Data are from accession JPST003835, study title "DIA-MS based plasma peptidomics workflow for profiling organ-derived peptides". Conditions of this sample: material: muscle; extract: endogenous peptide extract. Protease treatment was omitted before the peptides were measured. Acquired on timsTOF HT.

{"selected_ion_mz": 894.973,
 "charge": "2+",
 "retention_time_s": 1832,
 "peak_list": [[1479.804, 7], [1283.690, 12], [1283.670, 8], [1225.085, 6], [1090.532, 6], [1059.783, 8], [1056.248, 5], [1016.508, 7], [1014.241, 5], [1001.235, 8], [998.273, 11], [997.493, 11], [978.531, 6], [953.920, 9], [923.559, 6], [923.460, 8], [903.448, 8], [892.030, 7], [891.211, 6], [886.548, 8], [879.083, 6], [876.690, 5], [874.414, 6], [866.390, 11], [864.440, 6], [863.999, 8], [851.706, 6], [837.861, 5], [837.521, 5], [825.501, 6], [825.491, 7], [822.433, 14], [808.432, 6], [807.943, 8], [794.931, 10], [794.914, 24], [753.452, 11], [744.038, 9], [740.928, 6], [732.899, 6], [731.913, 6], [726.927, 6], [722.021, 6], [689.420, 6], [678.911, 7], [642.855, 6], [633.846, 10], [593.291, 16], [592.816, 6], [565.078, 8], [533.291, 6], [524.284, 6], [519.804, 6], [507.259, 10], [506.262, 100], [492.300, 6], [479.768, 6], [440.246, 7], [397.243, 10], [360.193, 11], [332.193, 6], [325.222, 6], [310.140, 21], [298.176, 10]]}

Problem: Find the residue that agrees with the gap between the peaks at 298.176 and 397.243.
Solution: The residue matching the gap of 99.067 is valine (V), residue mass 99.068.

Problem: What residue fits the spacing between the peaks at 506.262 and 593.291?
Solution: Peak-to-peak difference 87.029; matches serine (S), residue mass 87.032.

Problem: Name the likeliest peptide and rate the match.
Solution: SLPVKDLAVDSASPVYQ (very strong, 99%)

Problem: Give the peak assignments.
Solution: y2 (310.140), y4 (506.262), y5 (593.291), y8 (866.390), y15(2+) (794.914), b3 (298.176), b4 (397.243), b7 (753.452), b9 (923.559), b13 (1283.690), b15 (1479.804), internal PVK (325.222), internal PVY (360.193)

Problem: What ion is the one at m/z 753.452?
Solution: m/z 753.452 is due to b7, that is, the first 7 residues (SLPVKDL), charge 1+.

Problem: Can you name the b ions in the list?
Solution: b3, b4, b7, b9, b13 and b15.

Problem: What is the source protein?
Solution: LIM domain-binding protein 3 (Ldb3, Q9JKS4), residues 228 to 244.